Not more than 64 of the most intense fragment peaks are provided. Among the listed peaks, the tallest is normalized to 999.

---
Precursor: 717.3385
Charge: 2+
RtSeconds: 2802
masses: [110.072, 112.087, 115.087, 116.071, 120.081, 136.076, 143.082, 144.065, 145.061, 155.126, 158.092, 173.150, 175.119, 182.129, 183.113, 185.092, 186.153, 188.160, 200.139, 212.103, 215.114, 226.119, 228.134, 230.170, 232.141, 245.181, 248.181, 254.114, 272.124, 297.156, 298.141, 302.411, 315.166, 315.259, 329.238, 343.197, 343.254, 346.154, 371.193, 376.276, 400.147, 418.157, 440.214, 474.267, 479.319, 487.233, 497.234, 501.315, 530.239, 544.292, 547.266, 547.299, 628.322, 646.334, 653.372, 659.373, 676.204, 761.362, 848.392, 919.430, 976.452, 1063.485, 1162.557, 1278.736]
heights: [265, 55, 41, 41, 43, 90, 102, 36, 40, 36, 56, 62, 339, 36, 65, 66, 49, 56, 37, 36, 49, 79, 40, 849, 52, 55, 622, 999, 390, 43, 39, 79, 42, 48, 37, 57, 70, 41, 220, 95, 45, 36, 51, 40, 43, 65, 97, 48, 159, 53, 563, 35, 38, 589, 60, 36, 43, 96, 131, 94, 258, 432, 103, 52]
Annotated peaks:
175.12 → y1 +R
232.14 → y2 +G
547.27 → y5 +PSM
646.33 → y6 +V
761.36 → y7 +D
848.39 → y8 +S
919.43 → y9 +A
976.45 → y10 +G
1063.49 → y11 +S
1162.56 → y12 +V
144.07 → b1 +[Acetyl]-T
272.12 → b2 +Q
371.19 → b3 +V
158.09 → y1-NH3
215.11 → y2-NH3
346.15 → y3-NH3
530.24 → y5-NH3
628.32 → y6-H2O
254.11 → b2-H2O
440.21 → b4-H2O
497.23 → b5-H2O
116.07 → a1
343.20 → a3
145.06 → internal SG
185.09 → internal PS
200.14 → internal QV-CO
228.13 → internal QV
297.16 → internal QVS-H2O
315.17 → internal QVS
112.09 → R-NH3 immonium
Best candidate: [Acetyl]-TQVSGASDVPSMGR
Estimated confidence: 99%
Modifications: acetylation on the N-terminus
Chemical formula: C57H96N18O23S
Calculated monoisotopic mass: 1432.6616 Da
Precursor error: +0.6 ppm
Backbone bonds with an ion: 11 of 13
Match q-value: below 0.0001
From protein: Cytochrome b6-f complex iron-sulfur subunit (petC, Q31NV7)
Residues: 2-15
Taxon: Synechococcus elongatus
Precursor neutral mass: 1432.662 Da
Residues whose order the peaks leave open: P10-M12

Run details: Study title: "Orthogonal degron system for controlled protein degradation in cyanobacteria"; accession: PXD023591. Sample source (organism): Synechococcus elongatus PCC 7942 = FACHB-805. Experimental condition: strain: PCC 7942; method: TMT labelling, nanoLC-MS/MS Q Exactive HF-X, HCD DDA; mixed conditions: uninduced, 2 h induced, 4 h induced degron system (3 replicates each). Protein cleavage by trypsin.